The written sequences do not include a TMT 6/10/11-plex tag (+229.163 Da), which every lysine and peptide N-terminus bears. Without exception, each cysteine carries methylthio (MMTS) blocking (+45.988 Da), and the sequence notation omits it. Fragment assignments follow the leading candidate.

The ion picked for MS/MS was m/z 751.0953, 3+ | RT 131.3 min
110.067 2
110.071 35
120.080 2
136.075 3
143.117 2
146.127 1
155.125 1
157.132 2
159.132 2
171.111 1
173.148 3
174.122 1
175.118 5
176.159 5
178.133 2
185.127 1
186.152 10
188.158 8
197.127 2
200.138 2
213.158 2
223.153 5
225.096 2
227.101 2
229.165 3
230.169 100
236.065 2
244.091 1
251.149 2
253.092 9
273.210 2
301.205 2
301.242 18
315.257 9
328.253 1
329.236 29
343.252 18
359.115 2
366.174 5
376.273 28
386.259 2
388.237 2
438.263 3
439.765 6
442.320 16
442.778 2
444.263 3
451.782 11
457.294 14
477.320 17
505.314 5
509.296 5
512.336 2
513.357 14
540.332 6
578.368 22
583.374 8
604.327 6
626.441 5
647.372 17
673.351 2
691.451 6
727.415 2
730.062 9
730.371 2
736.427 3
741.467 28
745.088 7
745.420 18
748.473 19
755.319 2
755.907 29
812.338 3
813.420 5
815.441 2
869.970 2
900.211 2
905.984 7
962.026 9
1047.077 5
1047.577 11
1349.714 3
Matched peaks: 376.273 = y1, 505.314 = y2, 451.782 = y5++, 509.296 = y6++, 755.907 = y10++, 813.420 = y11++, 869.970 = y12++, 962.026 = y14++, 329.236 = b1, 442.320 = b2, 513.357 = b3, 626.441 = b4, 741.467 = b5, 439.765 = b6++, 1349.714 = b10, 442.778 = y5-H2O++, 301.242 = a1, 745.088 = precursor-H2O+++, 745.420 = precursor-NH3+++, 157.132 = int. LA-CO, 185.127 = int. LA, 223.153 = int. HL-CO, 225.096 = int. DH-CO, 244.091 = int. NE, 251.149 = int. HL, 253.092 = int. DH, 359.115 = int. NED, 366.174 = int. IDH, 110.071 = immonium H, 230.169 = whole tag
Potential peptides:
1. VLAIDHLNEDQLREK: high
Chemical formula: C93[13C]8H169N25[15N]2O30
Monoisotopic mass: 2250.2738 Da
Precursor mass error: -4.3 ppm
From protein: Troponin T, cardiac muscle (Tnnt2, P50753)
Protein positions: 229-243
Organism: Rattus norvegicus
Stretches of unproven order: L7-E9, Q11-R13

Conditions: The study's record names Mus musculus and Rattus norvegicus. For digestion, trypsin was used. Tandem mass spectra were obtained on Q Exactive HF.